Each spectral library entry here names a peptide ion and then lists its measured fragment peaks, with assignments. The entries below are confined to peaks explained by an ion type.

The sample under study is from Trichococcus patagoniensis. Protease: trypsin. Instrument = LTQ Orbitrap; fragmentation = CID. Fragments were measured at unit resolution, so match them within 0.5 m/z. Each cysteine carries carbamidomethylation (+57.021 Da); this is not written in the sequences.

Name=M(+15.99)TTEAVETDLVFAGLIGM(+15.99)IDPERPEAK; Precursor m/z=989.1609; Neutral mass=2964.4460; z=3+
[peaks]
601.5 = 6 <y10^2>
778.1 = 8 <b7>
826.4 = 12 <y7>
880.4 = 17 <y16^2>
977.6 = 44 <y18-H2O^2>
1044.0 = 17 <y19^2>
1094.4 = 35 <y20^2>
1150.2 = 8 <y21-H2O^2>
1158.8 = 76 <y21^2>
1208.7 = 100 <y22^2>
1243.9 = 65 <y23^2>
1299.7 = 9 <y24-H2O^2>
1308.8 = 99 <y24^2>
1353.5 = 8 <b12>
1359.3 = 97 <y25^2>
Estimated confidence: near certain